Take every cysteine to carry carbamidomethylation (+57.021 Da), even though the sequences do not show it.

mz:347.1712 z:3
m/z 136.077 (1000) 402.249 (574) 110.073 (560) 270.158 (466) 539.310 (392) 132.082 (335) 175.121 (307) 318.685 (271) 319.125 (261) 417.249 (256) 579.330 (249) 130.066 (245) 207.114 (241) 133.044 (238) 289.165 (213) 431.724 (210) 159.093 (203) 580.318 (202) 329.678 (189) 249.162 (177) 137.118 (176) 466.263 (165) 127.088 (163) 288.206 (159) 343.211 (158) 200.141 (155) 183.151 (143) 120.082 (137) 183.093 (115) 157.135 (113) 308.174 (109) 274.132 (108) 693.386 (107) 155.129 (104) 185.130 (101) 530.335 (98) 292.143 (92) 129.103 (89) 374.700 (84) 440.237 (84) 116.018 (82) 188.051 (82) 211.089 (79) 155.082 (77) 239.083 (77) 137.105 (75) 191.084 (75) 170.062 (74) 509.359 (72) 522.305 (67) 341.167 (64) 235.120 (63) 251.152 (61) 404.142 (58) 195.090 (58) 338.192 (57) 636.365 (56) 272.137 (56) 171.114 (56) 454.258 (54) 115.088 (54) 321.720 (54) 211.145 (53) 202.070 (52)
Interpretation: CWGPHLNR
Certainty: 0.99
Close rivals: none
Mods: only the fixed ones | Formula: C45H66N16O11S | Mass error: +9.6 ppm | Bonds covered: 7 of 7 | Protein: ATP-dependent DNA helicase Q4 (RECQL4, O94761) | Protein positions: 77-84 | Protein's organism: Homo sapiens | Precursor neutral mass: 1038.492 Da | Order taken from the database: none
Peak labels: {"175.121": "y1", "289.165": "y2", "402.249": "y3", "539.310": "y4", "270.158": "y4++", "636.365": "y5", "318.685": "y5++", "693.386": "y6", "440.237": "y7++", "404.142": "b3", "272.137": "y2-NH3", "431.724": "y7-NH3++", "133.044": "a1", "319.125": "a2", "341.167": "prec-H2O+++", "292.143": "int(GPH)", "110.073": "imm. H", "159.093": "imm. W"}

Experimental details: The sample under study is from Homo sapiens. The sample: extract: whole proteome; method: triplex SILAC (light/medium/heavy), basic reversed-phase fractionation, Q Exactive; silac mix: light lenalidomide 1 uM, medium lenalidomide 10 uM, heavy DMSO; fraction: 03. Proteolysis was carried out with trypsin. Ion dissociation was performed by HCD.